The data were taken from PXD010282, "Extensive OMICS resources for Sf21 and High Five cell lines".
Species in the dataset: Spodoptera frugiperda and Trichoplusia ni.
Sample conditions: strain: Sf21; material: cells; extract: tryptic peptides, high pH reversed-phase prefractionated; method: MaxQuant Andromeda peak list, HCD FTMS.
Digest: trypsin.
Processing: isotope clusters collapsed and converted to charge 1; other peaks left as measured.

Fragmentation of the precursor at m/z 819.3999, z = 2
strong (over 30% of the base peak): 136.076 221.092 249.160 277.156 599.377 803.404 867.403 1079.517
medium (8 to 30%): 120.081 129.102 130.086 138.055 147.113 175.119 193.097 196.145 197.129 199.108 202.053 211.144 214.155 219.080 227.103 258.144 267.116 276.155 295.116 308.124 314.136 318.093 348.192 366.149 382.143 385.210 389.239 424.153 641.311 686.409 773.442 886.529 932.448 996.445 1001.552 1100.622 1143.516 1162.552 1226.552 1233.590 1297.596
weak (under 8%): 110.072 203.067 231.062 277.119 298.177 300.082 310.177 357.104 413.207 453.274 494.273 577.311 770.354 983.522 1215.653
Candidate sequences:
1. YGSN(+0.98)DVDLSSPLIEK (99%)
Elemental formula: C71H112N16O28
Precursor error: +1.3 ppm
Share of listed intensity explained: 36%
Cleavages seen: 12 of 14
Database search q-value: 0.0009
Precursor neutral mass: 1636.785 Da
Order not fixed by the main ion series: Y1-G2, P11-L12
Explained peaks:
  136.076 Y immonium
  599.377 y5
  221.092 b2
  1001.552 y9
  773.442 y7
  258.144 y2-18
  147.113 y1
  318.093 int(SN(+0.98)D)
  129.102 y1-18
  276.155 y2
  886.529 y8
  686.409 y6
  389.239 y3
  1100.622 y10
  130.086 y1-17
  308.124 b3
  385.210 int(LSSP)
  193.097 a2
  453.274 int(PLIE)
  1215.653 y11
  298.177 int(SPL)
  300.082 int(SN(+0.98)D-18)